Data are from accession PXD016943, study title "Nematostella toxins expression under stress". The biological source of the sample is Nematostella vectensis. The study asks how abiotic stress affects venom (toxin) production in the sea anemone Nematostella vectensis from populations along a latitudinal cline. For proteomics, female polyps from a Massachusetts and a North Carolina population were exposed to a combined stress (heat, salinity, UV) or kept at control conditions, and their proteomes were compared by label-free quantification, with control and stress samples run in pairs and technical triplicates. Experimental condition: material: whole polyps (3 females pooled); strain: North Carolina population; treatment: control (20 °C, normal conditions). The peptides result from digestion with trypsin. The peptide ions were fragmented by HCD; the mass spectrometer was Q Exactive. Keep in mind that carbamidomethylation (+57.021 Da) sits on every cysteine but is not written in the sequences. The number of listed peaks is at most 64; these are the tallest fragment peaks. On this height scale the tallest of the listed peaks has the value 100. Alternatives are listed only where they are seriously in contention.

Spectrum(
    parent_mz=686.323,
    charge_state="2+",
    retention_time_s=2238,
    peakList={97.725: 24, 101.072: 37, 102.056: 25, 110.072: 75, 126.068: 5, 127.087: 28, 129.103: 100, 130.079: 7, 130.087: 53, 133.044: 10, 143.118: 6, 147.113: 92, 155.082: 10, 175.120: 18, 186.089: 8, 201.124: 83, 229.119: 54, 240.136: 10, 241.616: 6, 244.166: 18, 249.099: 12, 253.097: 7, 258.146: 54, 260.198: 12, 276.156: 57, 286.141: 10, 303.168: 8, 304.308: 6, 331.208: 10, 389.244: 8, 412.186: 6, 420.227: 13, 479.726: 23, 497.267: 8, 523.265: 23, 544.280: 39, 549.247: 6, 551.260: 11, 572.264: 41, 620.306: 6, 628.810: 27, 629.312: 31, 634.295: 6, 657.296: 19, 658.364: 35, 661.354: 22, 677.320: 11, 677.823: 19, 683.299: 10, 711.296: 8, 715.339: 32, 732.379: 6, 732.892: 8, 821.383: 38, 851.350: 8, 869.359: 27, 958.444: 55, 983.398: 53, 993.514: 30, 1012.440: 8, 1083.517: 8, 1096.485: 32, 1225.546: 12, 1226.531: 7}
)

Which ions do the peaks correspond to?
mz,ion
147.113,y1 +K
276.156,y2 +E
389.244,y3 +I
661.354,y6 +SAN
821.383,y7 +C
958.444,y8 +H
479.726,y8²⁺
572.264,y10²⁺ +GQ
628.810,y11²⁺ +L
229.119,b2 +DL
286.141,b3 +G
551.260,b5 +QH
711.296,b6 +C
869.359,b8 +SA
983.398,b9 +N
1096.485,b10 +I
1225.546,b11 +E
129.103,y1-H2O
130.087,y1-NH3
851.350,b8-H2O
201.124,a2
258.146,a3
523.265,a5
683.299,a6
677.320,precursor-H2O²⁺
186.089,internal-GQ
101.072,Q immonium
102.056,E immonium
110.072,H immonium
133.044,C(cam) immonium
629.312,y11²⁺ iso1

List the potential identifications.
DLGQHCSANIEK (0.99)

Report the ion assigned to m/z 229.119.
m/z 229.119 represents b2, namely the first 2 residues (DL), charge 1+.

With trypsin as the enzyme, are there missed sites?
None present.

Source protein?
Golgi apparatus protein 1 (NEMVEDRAFT_v1g81294, A7RHA9), residues 535 to 546.

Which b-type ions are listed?
b2, b3, b5, b6, b8, b9, b10 and b11.